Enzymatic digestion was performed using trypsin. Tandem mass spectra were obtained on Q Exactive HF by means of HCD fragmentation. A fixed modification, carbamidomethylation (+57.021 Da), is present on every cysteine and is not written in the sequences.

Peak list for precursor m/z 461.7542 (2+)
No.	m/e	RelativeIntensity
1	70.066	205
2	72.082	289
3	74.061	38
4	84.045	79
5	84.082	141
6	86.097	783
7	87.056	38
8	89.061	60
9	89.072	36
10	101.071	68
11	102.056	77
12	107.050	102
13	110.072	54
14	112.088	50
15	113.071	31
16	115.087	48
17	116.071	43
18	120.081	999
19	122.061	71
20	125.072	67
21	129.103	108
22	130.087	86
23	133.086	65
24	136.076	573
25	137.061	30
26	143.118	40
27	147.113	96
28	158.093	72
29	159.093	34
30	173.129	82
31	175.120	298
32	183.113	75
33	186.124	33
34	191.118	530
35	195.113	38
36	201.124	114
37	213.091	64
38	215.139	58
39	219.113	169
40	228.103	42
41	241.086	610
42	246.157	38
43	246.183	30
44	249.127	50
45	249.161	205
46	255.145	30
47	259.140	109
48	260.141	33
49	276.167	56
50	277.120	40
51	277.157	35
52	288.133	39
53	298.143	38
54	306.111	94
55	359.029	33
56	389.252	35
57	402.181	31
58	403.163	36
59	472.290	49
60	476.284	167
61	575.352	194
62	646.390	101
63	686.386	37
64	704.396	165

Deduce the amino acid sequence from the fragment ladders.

From precursor m/z 461.7542 and charge 2+, the neutral mass comes to 921.494 Da.

The y-ion series, read from the C-terminus, with a start of 19.018 (water plus a proton):
y1 175.120: +156.102 = R
y2 276.167: +101.047 = T
y3 389.252: +113.085 = L/I
y4 476.284: +87.032 = S
y5 575.352: +99.068 = V
y6 704.396: +129.044 = E
Taking the last y ion from MH+ leaves 218.11 = a gap (could be A + F, in either order)

These singly charged ions give only part of the sequence: [218.11 Da]EVSLTR. Mass does not tell L from I, so L stands for either.

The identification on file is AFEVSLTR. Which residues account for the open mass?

AF accounts for the 218.11 gap (calc. 218.106).
Its calculated mass is 921.492 Da, and the precursor gives 921.494.

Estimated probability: 99%
Assignments: 175.120 y1 | 276.167 y2 | 389.252 y3 | 476.284 y4 | 575.352 y5 | 704.396 y6 | 219.113 b2 | 158.093 y1-17 | 259.140 y2-17 | 686.386 y6-18 | 191.118 a2 | 173.129 internal SL-28 | 183.113 internal SL-18 | 201.124 internal SL | 215.139 internal LT | 277.120 internal FE | 72.082 immonium V | 74.061 immonium T | 84.045 immonium E-18 | 86.097 immonium L/I | 102.056 immonium E | 112.088 immonium R-17 | 120.081 immonium F